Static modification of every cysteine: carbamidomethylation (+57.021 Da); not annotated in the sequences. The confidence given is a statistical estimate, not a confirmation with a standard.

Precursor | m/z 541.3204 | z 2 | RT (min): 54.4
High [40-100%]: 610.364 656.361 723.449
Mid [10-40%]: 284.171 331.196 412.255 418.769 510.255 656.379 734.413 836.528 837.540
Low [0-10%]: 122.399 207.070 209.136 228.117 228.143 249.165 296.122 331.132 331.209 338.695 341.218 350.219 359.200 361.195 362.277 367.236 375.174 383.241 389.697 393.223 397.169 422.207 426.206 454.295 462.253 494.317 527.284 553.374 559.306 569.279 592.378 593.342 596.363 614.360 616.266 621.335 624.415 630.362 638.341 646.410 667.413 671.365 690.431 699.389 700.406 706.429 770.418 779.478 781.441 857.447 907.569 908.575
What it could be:
  SSALLNIVHK, 99%
Modified residues: none
Precursor mass error: -2.7 ppm
Explained intensity: 45%
Bond coverage: 6 of 9
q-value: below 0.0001
Protein match: Ferric reductase transmembrane component 1 (frp1, Q04800)
Location: 454-463
Protein's organism: Schizosaccharomyces pombe
Precursor neutral mass: 1080.626 Da
Stretches of unproven order: N6-I7, H9-K10
Ions assigned:
ion	m/z
y2	284.171
y3	383.241
y5	610.364
y6	723.449
y7	836.528
y7^2	418.769
y8	907.569
y5-17	593.342
y6-17	706.429
b8-17	781.441
internal-LLN	341.218
internal-IVH	350.219
internal-ALLN	412.255
y8 iso1	908.575

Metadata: The material is from Schizosaccharomyces pombe 927. Conditions of this sample: material: mitochondria; extract: anti-cMyc immunoprecipitate. The peptides come from proteins digested with trypsin. What were the spectra measured on? timsTOF Pro.